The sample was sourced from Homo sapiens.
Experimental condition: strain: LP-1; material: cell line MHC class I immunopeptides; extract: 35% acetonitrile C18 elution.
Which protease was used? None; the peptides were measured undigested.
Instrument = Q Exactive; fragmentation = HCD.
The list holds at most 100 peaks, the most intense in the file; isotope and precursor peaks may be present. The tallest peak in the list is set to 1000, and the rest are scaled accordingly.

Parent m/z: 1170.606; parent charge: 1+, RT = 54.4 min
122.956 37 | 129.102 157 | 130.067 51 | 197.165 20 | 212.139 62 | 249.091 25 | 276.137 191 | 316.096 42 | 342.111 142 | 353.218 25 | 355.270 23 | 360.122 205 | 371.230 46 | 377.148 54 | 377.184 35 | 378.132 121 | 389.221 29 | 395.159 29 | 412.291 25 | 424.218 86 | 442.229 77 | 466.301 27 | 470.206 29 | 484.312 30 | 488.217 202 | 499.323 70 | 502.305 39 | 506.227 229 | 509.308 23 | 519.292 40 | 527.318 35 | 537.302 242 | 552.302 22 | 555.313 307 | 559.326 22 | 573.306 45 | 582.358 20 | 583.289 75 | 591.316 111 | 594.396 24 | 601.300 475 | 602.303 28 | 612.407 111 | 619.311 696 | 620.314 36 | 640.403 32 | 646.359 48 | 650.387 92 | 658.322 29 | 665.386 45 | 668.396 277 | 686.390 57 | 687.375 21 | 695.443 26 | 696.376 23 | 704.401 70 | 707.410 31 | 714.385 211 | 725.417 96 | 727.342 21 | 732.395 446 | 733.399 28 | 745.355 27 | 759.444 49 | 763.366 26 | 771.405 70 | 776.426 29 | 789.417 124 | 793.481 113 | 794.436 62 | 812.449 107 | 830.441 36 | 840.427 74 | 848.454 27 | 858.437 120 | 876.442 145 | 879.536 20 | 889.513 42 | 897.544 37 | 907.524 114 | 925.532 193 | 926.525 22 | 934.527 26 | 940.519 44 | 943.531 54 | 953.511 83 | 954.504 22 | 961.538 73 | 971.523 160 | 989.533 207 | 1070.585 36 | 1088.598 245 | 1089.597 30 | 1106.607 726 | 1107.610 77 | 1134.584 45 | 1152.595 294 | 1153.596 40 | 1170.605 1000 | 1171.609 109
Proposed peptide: ETM[+15.9949]KILGSLY (0.99)
Mods: oxidation on M3
Elemental formula: C52H87N11O17S
Calculated mass: 1169.6002 Da
Intensity explained: 66%
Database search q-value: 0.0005
Observed mass: 1169.599 Da
Residues the ladder does not order: E1-T2
Ion assignments:
552.302  y(5)
665.386  y(6)
793.481  y(7)
940.519  y(8)
378.132  b(3)
506.227  b(4)
619.311  b(5)
732.395  b(6)
789.417  b(7)
876.442  b(8)
989.533  b(9)
442.229  b(4)-CH4SO
555.313  b(5)-CH4SO
601.300  b(5)-H2O
668.396  b(6)-CH4SO
714.385  b(6)-H2O
725.417  b(7)-CH4SO
771.405  b(7)-H2O
812.449  b(8)-CH4SO
858.437  b(8)-H2O
925.532  b(9)-CH4SO
971.523  b(9)-H2O
591.316  a(5)
704.401  a(6)
848.454  a(8)
961.538  a(9)
1106.607  precursor-CH4SO
1152.595  precursor-H2O
1170.605  precursor
355.270  internal KIL
371.230  internal ILGS
377.184  internal TM[+15.9949]K
389.221  internal M[+15.9949]KI
412.291  internal KILG
502.305  internal M[+15.9949]KIL
602.303  b(5)-H2O 13C
620.314  b(5) 13C
733.399  b(6) 13C
1107.610  precursor-CH4SO 13C
1153.596  precursor-H2O 13C
1171.609  precursor 13C